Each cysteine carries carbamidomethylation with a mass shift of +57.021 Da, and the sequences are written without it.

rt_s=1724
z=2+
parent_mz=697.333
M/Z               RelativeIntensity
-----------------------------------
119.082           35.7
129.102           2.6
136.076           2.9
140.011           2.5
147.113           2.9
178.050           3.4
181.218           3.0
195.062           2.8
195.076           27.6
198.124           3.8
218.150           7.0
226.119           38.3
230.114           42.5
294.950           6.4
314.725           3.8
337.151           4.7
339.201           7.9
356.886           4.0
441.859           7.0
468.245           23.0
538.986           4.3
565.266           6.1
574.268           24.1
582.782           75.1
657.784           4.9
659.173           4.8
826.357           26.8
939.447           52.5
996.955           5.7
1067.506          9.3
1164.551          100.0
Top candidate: TQPQLENDSYAK [99%]
Modifications: none | Formula: C59H92N16O23 | Monoisotopic mass: 1392.6521 Da | Cleavages seen: 7 of 11 | Organism: Homo sapiens
Peak identities: 129.102 = y1-H2O, 136.076 = imm(Y), 147.113 = y1, 198.124 = internal-QP-CO, 218.150 = y2, 226.119 = internal-QP, 230.114 = b2, 339.201 = internal-PQL, 468.245 = y4, 565.266 = y5-H2O, 574.268 = y10-NH3++, 582.782 = y10++, 826.357 = y7, 939.447 = y8, 1067.506 = y9, 1164.551 = y10

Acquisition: In terms of species, the sample is from Homo sapiens. Precursors were fragmented using HCD.